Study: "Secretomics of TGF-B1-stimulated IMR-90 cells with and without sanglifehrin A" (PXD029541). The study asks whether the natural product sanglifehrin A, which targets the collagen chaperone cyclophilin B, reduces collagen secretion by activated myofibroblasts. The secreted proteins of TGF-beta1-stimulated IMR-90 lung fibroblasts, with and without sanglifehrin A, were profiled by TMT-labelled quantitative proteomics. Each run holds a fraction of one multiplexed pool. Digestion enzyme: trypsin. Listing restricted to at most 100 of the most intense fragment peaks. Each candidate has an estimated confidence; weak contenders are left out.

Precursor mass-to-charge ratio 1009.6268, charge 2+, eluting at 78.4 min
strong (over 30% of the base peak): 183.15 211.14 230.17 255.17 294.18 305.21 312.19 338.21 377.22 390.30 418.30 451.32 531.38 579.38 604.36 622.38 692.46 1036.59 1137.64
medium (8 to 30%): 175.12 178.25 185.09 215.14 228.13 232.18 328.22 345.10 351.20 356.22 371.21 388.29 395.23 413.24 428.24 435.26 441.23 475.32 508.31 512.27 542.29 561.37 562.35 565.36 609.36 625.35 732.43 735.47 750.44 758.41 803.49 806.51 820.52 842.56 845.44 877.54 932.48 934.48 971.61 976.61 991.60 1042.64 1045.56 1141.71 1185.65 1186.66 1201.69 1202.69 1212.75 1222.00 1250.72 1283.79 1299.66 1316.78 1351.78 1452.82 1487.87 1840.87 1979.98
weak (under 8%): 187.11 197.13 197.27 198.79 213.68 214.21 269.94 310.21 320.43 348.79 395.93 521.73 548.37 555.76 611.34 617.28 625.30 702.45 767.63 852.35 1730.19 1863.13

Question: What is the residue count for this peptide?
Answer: Number of residues: 14.

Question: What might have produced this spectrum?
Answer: (+304.21)-ILPTLEAVAALGNK(+304.21)
Chance of being right: 99%
Other candidates: none in contention

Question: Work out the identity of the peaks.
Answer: {"294.18": "internal LPT-H2O", "305.21": "cleaved tag", "312.19": "internal LPT", "390.30": "a1", "413.24": "internal LEAV", "418.30": "b1", "441.23": "internal PTLE", "451.32": "y1", "512.27": "internal PTLEA", "531.38": "b2", "565.36": "y2", "611.34": "internal PTLEAV", "622.38": "y3", "735.47": "y4", "806.51": "y5", "842.56": "b5", "877.54": "y6", "971.61": "b6", "976.61": "y7", "1042.64": "b7", "1141.71": "b8", "1212.75": "b9", "1283.79": "b10", "1487.87": "y12"}

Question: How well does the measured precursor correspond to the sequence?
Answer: Compared with the calculated m/z (1009.6289), the error amounts to -2.1 ppm.